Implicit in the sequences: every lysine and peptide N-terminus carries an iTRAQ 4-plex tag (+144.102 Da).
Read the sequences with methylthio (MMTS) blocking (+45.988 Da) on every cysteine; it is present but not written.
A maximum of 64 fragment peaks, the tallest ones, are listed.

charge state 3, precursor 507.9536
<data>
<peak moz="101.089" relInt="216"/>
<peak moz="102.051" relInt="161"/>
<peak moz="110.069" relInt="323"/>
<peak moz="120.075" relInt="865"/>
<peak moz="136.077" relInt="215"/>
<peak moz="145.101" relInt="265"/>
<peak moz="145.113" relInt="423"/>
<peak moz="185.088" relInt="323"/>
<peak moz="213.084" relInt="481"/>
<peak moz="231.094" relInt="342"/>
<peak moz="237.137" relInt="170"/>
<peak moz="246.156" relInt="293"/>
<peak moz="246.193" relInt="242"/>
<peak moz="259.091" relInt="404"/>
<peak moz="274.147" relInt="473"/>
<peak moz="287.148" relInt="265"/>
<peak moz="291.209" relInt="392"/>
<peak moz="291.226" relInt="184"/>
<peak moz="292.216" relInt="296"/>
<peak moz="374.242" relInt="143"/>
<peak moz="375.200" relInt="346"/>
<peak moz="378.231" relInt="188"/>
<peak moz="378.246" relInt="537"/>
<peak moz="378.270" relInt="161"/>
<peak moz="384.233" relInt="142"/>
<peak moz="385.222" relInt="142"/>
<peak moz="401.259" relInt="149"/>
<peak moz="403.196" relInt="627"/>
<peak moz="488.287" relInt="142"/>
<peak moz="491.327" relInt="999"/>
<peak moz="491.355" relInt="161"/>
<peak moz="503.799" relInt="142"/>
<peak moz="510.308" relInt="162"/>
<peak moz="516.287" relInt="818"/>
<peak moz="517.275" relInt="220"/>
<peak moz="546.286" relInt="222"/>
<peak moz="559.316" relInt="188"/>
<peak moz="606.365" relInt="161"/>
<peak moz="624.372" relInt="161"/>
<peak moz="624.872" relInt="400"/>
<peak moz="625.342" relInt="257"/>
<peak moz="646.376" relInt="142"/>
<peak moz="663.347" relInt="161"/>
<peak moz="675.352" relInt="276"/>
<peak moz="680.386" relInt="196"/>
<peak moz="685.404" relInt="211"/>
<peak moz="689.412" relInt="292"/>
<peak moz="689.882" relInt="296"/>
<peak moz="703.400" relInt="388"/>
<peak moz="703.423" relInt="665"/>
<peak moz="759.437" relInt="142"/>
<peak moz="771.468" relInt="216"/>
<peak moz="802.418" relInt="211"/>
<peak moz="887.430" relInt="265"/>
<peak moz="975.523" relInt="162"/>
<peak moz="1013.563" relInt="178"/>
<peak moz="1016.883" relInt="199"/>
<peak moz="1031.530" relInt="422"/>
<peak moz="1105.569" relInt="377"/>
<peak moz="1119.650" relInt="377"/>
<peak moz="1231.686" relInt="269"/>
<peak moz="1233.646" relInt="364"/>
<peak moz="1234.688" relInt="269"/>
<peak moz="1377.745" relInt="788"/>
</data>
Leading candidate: EELFRPDLSK, 99%
PTMs: only the fixed ones
Formula: C63[13C]6H112N16[15N]2O20
Monoisotopic mass: 1520.8442 Da
Precursor error: -3.5 ppm
Backbone bonds with an ion: 8 of 9
Order not fixed by the main ion series: S9-K10
Assigned peaks:
mz,ion
246.156,a1
274.147,b1
375.200,a2
378.246,y2
403.196,b2
488.287,a3
491.327,y3
503.799,y7^2
516.287,b3
606.365,y4
663.347,b4
685.404,y5-18
703.400,y5
802.418,b5-17
1031.530,b7
1119.650,y8
1231.686,y9-17

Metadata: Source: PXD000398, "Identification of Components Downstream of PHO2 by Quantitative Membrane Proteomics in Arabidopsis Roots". Sample origin: Arabidopsis thaliana. For digestion, trypsin was used. Instrument of acquisition: TripleTOF 5600.